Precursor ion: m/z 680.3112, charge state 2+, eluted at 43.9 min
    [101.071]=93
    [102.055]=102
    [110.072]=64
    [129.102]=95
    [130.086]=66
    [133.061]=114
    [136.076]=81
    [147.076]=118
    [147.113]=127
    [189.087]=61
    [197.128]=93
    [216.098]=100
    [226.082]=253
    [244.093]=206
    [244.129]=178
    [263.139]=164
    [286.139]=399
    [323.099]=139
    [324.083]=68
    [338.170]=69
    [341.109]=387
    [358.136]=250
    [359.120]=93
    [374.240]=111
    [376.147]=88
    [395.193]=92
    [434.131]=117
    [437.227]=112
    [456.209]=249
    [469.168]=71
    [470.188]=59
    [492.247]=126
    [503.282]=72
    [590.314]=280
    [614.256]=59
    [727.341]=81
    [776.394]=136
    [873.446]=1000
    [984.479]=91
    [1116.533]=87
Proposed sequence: ENDQPWSENIK
How sure: very high
PTMs: none | Formula: C58H86N16O22 | Precursor mass error: -1.8 ppm | Explained intensity: 65% | Backbone bonds with an ion: 8 of 10 | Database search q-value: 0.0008 | From protein: Vitellogenin-6 (vit-6, P18948) | Position in protein: 139-149 | Protein's organism: Caenorhabditis elegans | Precursor neutral mass: 1358.608 Da | Specificity: one end was not made by the enzyme | Residues the ladder does not order: E1-N2, N9-I10
Marked peaks: y7 = 873.45; b3-H2O = 341.11; y5 = 590.31; b2-H2O = 226.08; int. NDQ = 358.14; b2 = 244.09; y6 = 776.39; y1 = 147.11; y8-H2O(2+) = 492.25; y7(2+) = 437.23; y3 = 374.24; a1 = 102.06; a2 = 216.10; y1-H2O = 129.10; b3 = 359.12; Q immonium = 101.07; y8-NH3 = 984.48; y9 = 1116.53; int. PWSENI = 727.34; y4 = 503.28; b4-H2O = 469.17; y1-NH3 = 130.09; int. PWSEN = 614.26

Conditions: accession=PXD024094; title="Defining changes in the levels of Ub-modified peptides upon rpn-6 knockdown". Source organism: Caenorhabditis elegans. Sample details: material: whole worms; genotype: wild type; time: day 5 of adulthood; extract: diGly (K-ε-GG) peptide enrichment; treatment: vector RNAi (control). Digestion enzyme: trypsin. Fragmentation by HCD; spectra measured on Q Exactive HF.